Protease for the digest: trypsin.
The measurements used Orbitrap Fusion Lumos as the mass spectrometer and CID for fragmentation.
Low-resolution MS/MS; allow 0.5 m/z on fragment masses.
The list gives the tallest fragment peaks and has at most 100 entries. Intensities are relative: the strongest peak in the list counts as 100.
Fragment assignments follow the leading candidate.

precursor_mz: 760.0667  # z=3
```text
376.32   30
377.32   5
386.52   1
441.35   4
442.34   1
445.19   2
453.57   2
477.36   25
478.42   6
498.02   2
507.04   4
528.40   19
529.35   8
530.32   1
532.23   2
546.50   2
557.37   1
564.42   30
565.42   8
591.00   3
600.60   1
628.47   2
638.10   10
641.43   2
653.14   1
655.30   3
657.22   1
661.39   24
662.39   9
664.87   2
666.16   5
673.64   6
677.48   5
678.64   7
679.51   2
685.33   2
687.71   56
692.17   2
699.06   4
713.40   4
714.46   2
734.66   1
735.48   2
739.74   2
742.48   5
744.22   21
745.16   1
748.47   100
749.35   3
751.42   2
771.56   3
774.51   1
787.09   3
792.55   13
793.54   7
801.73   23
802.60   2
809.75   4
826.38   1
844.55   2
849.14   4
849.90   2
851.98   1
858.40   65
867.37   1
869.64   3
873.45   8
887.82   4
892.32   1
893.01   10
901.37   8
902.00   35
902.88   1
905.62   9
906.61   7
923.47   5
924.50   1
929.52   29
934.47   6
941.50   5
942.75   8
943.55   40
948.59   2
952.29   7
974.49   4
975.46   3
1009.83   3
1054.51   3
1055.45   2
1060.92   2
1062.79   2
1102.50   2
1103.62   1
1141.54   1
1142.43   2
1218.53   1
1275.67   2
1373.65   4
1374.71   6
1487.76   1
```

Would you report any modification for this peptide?
Yes (a TMT 6/10/11-plex tag on the N-terminus and a TMT 6/10/11-plex tag on K17).

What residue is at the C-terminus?
Lysine, K.

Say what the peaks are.
376.32 y1 +K[TMT6plex], 477.36 y2 +T, 564.42 y3 +S, 677.48 y4 +L, 792.55 y5 +D, 905.62 y6 +L, 661.39 b4, 974.49 b7 +PSE, 638.10 b10++ +QDG, 1373.65 b11 +V, 687.71 b11++, 744.22 b12++ +L, 801.73 b13++ +D, 858.40 b14++ +L, 377.32 y1 isotope, 478.42 y2 isotope, 565.42 y3 isotope, 662.39 b4 isotope, 793.54 y5 isotope, 975.46 b7 isotope

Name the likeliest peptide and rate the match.
[TMT6plex]-SQSEPSEQDGVLDLSTK[TMT6plex], very high